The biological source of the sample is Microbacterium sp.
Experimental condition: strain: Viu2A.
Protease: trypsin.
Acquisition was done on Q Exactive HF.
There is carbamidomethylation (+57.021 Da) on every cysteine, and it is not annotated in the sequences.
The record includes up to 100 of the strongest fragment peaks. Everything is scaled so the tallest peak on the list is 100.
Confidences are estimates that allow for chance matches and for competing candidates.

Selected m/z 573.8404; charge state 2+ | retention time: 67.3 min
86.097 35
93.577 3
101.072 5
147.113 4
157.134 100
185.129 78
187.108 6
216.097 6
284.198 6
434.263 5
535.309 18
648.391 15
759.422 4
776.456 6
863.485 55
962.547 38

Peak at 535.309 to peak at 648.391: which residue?
Difference 113.082, in line with leucine or isoleucine (L/I) (residue mass 113.084).

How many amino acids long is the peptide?
Length: 11 residues.

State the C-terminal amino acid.
K, lysine.

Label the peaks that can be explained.
a2 (157.134), b2 (185.129), y8 (863.485), y9 (962.547), imm(L/I) (86.097), y5 (535.309), y6 (648.391), b3 (284.198), internal VS (187.108), y7 (776.456), internal SQ (216.097), y4 (434.263), imm(Q) (101.072), y7-NH3 (759.422), y1 (147.113)

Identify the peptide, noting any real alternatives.
1) AIVSQLTSSLK (confident)

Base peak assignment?
The ion a2 gives the peak at m/z 157.134; it corresponds to the first 2 residues (AI), charge 1+, minus CO.

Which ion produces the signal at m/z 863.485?
That peak, m/z 863.485, is y8: the last 8 residues (SQLTSSLK), charge 1+.